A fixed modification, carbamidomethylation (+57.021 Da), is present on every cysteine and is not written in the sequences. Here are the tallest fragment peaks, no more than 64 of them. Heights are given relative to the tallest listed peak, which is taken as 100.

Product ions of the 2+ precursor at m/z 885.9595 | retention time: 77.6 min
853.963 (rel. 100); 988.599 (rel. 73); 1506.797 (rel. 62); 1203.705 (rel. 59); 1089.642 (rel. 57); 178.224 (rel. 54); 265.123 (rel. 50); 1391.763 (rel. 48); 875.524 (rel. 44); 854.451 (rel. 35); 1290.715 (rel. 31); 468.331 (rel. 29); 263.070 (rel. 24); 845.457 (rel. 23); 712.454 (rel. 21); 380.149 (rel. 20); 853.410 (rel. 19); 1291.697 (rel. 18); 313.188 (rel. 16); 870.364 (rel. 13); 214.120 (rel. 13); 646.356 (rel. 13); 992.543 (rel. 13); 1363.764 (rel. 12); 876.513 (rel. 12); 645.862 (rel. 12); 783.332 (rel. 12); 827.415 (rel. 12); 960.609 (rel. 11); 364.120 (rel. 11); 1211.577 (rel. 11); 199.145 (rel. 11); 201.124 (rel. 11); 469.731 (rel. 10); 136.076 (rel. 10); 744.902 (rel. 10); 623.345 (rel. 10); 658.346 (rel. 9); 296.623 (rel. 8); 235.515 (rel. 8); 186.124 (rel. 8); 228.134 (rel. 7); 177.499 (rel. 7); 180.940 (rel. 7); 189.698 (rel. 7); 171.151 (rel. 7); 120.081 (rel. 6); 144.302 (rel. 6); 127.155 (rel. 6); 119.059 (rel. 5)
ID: VVIRPFYLTNSTDM[+15.9949]V
Certainty: 99%
Other possibilities: none
Modified residues: oxidation on M14 | Chemical formula: C80H127N19O24S | Intensity explained: 68% | Protein: Galectin-3-binding protein (Lgals3bp, Q07797) | Measured neutral mass: 1769.904 Da | Stretches of unproven order: I3-R4, P5-F6
Fragment ions: 265.123: y2, 380.149: y3, 783.332: y7, 199.145: b2, 468.331: b4, 712.454: b6, 875.524: b7, 988.599: b8, 1089.642: b9, 1203.705: b10, 1290.715: b11, 645.862: b11++, 1391.763: b12, 1506.797: b13, 827.415: b14++, 201.124: y2-CH4SO, 744.902: b13-H2O++, 171.151: a2, 960.609: a8, 853.963: parent-CH4SO++, 263.070: int. DM[+15.9949], 364.120: int. TDM[+15.9949], 120.081: imm(F), 136.076: imm(Y)

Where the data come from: This one is from Mus musculus. Pelleted small EVs lysed in 2% SDS, BCA quantified, trypsin digested overnight; nanoLC-MS/MS on Orbitrap Fusion Lumos in data-dependent mode; MaxQuant/Andromeda search against mouse SwissProt, label-free with match between runs. Sample conditions: strain: MIN6; material: small extracellular vesicles from beta cells. Digestion enzyme: trypsin. The instrument in this experiment was Orbitrap Fusion Lumos; ions were fragmented by HCD.